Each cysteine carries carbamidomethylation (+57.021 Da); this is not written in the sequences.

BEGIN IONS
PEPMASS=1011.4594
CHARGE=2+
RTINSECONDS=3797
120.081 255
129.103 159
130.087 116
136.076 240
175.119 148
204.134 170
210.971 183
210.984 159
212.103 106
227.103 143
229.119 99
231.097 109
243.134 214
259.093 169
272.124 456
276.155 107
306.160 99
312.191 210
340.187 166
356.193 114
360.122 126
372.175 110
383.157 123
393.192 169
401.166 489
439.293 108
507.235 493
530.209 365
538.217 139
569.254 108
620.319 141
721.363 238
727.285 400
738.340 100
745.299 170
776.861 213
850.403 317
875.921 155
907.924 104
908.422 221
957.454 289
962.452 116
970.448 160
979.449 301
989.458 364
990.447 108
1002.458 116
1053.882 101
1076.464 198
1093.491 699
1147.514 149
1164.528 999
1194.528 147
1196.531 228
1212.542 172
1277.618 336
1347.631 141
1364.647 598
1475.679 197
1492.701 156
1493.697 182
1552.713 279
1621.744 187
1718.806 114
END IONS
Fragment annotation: 175.119 = y1 +R; 306.160 = y2 +M; 393.192 = y3 +S; 507.235 = y4 +N; 620.319 = y5 +I; 721.363 = y6 +T; 850.403 = y7 +E; 979.449 = y8 +E; 1093.491 = y9 +N; 1164.528 = y10 +A; 1277.618 = y11 +L; 1364.647 = y12 +S; 1492.701 = y13 +Q; 1621.744 = y14 +E; 272.124 = b2 +(+43.01)-DL; 401.166 = b3 +E; 530.209 = b4 +E; 745.299 = b6 +QS; 1076.464 = y9-17; 1147.514 = y10-17; 1347.631 = y12-17; 1475.679 = y13-17; 738.340 = y13-17^2; 383.157 = b3-18; 727.285 = b6-18; 1002.458 = precursor-18^2; 231.097 = internal ET; 243.134 = internal LE; 259.093 = internal EE; 372.175 = internal LEE; 1493.697 = y13+i
Call: (+43.01)-DLEEQSLANEETINSMR
Match probability: 85%
Alternative assignments: none in contention
Calculated monoisotopic mass: 2020.9008 Da
Precursor error: +1.7 ppm
Intensity explained: 61%
Protein match: Myosin heavy chain, striated muscle-like isoform X1 (LOC116299520, A0A6P8IE54)
Location: 1167-1183
Stretches of unproven order: D1-L2

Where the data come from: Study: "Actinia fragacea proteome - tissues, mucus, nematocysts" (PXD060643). This sample is of Actinia fragacea origin. The sample: extract: SDT buffer protein extract, trypsin digest. Digest: trypsin. Instrument: Q Exactive HF; fragmentation: HCD.